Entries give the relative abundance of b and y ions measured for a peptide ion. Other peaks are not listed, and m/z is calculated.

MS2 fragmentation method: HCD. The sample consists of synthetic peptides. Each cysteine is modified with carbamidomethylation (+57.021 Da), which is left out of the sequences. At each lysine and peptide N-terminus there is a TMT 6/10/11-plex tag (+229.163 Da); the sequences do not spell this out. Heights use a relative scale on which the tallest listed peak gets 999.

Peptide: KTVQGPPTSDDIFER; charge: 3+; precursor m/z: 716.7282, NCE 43
1460.702 [20] "y13" | 1233.575 [120] "y11"
1176.553 [90] "y10" | 1079.500 [290] "y9"
982.448 [140] "y8" | 972.624 [130] "b5"
915.603 [180] "b4" | 881.400 [130] "y7"
794.368 [70] "y6" | 792.935 [230] "b11(2+)"
787.544 [140] "b3" | 735.422 [70] "b10(2+)"
688.476 [220] "b2" | 679.341 [500] "y5"
677.908 [30] "b9(2+)" | 634.392 [70] "b8(2+)"
588.780 [50] "y10(2+)" | 587.428 [260] "b1"
564.314 [929] "y4" | 540.254 [20] "y9(2+)"
535.342 [160] "b6(2+)" | 486.816 [999] "b5(2+)"
458.305 [829] "b4(2+)" | 451.230 [180] "y3"
394.276 [569] "b3(2+)" | 344.742 [699] "b2(2+)"
304.162 [100] "y2" | 294.218 [220] "b1(2+)"
226.119 [40] "y3(2+)" | 175.119 [939] "y1"

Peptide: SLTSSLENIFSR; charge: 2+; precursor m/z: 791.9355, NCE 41
1321.720 [10] "b10" | 1266.669 [210] "y11"
1174.652 [80] "b9" | 1153.585 [330] "y10"
1061.568 [749] "b8" | 1052.537 [300] "y9"
965.505 [190] "y8" | 947.525 [739] "b7"
878.473 [130] "y7" | 818.482 [480] "b6"
765.389 [130] "y6" | 705.398 [859] "b5"
636.346 [629] "y5" | 618.366 [360] "b4"
577.296 [10] "y10(2+)" | 531.334 [360] "b3"
522.303 [180] "y4" | 430.286 [480] "b2"
409.219 [230] "y3" | 317.202 [999] "b1"
262.151 [220] "y2" | 175.119 [819] "y1"

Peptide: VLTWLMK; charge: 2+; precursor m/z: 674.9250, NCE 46
1020.611 [30] "y6" | 907.527 [60] "y5"
842.534 [60] "b5" | 806.480 [80] "y4"
729.450 [140] "b4" | 620.400 [220] "y3"
543.370 [519] "b3" | 507.316 [390] "y2"
442.323 [559] "b2" | 376.276 [460] "y1"
329.239 [999] "b1"

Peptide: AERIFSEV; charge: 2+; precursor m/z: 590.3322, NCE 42
879.457 [208] "y7" | 846.503 [42] "b5"
750.414 [416] "y6" | 699.435 [42] "b4"
586.351 [166] "b3" | 531.793 [749] "b7(2+)"
467.271 [458] "b6(2+)" | 430.250 [999] "b2"
423.755 [333] "b5(2+)" | 350.221 [208] "b4(2+)"
334.161 [125] "y3" | 301.207 [749] "b1"
247.129 [125] "y2" | 118.086 [416] "y1"

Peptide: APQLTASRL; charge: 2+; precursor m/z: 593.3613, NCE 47
885.515 [250] "y8" | 811.488 [40] "b6"
788.462 [70] "y7" | 740.450 [100] "b5"
660.404 [100] "y6" | 639.403 [220] "b4"
547.320 [210] "y5" | 527.814 [50] "b8(2+)"
526.319 [739] "b3" | 446.272 [80] "y4"
398.260 [80] "b2" | 375.235 [70] "y3"
301.207 [999] "b1" | 288.203 [80] "y2"
132.102 [30] "y1"

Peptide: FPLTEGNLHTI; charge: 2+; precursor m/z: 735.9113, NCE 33
1238.673 [10] "b9" | 1101.614 [999] "b8"
1094.584 [140] "y10" | 988.530 [849] "b7"
884.447 [20] "y8" | 874.487 [170] "b6"
817.466 [190] "b5" | 783.400 [10] "y7"
688.423 [200] "b4" | 670.364 [739] "b10(2+)"
654.357 [60] "y6" | 619.840 [849] "b9(2+)"
597.336 [180] "y5" | 587.375 [230] "b3"
483.293 [40] "y4" | 474.291 [30] "b2"
377.239 [899] "b1" | 370.208 [649] "y3"
233.150 [130] "y2" | 132.102 [10] "y1"

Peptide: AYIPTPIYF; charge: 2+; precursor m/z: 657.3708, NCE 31
1148.655 [20] "b8" | 985.592 [490] "b7"
872.508 [10] "b6" | 775.455 [899] "b5"
674.407 [40] "b4" | 577.355 [999] "b3"
539.286 [80] "y4" | 464.271 [250] "b2"
329.150 [390] "y2" | 301.207 [40] "b1"
166.086 [70] "y1"

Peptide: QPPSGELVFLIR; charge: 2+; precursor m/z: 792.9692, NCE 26
1410.819 [30] "b11" | 1297.735 [20] "b10"
1227.710 [799] "y11" | 1130.657 [50] "y10"
1037.583 [30] "b8" | 1033.604 [10] "y9"
946.572 [10] "y8" | 938.514 [10] "b7"
825.430 [30] "b6" | 614.358 [450] "y11(2+)"
565.832 [20] "y10(2+)" | 548.355 [20] "y4"
455.282 [30] "b2" | 358.229 [999] "b1"
175.119 [90] "y1"